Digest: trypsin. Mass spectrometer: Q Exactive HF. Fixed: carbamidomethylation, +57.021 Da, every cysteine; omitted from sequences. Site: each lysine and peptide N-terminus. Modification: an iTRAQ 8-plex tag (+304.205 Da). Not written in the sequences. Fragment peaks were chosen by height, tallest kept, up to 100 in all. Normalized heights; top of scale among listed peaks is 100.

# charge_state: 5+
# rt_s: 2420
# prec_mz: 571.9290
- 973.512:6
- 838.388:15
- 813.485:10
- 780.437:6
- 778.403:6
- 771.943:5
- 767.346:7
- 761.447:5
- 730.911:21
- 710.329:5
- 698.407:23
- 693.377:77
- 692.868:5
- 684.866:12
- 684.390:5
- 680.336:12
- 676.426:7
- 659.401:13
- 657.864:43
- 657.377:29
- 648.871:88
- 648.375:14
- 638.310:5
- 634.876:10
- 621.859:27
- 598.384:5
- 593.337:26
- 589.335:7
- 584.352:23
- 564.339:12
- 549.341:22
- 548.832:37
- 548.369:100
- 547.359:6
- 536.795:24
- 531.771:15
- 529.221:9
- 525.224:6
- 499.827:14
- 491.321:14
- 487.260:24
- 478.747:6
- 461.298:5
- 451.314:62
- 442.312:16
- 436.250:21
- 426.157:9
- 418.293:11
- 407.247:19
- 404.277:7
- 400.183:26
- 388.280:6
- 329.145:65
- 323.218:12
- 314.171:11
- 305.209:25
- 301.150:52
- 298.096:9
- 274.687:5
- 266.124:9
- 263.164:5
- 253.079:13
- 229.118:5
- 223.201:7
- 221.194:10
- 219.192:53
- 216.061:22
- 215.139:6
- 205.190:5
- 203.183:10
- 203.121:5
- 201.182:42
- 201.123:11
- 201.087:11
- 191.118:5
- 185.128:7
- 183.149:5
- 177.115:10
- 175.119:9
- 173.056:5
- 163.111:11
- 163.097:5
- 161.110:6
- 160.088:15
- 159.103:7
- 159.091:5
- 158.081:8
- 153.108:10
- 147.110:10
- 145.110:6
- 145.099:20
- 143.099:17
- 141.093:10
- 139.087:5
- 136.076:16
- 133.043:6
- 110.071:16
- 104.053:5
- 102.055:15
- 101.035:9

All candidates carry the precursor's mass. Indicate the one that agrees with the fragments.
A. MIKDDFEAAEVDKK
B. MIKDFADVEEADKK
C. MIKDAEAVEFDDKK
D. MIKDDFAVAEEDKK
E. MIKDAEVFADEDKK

Chosen: E (MIKDAEVFADEDKK). In terms of matched b and y ions, the counts are 7 for A, 7 for B, 11 for C, 8 for D and 16 for E.

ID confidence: firm
Annotated peaks: {"102.06": "E immonium", "104.05": "M immonium", "305.21": "whole tag", "436.25": "b_1", "442.31": "y_2++", "451.31": "y_1", "491.32": "b_3++", "499.83": "y_3++", "548.83": "b_4++", "549.34": "b_2", "564.34": "y_4++", "584.35": "b_5++", "621.86": "y_5++", "648.38": "y_6-H2O++", "648.87": "b_6++", "657.38": "y_6++", "698.41": "b_7++", "730.91": "y_7++", "771.94": "b_8++", "780.44": "y_8++"}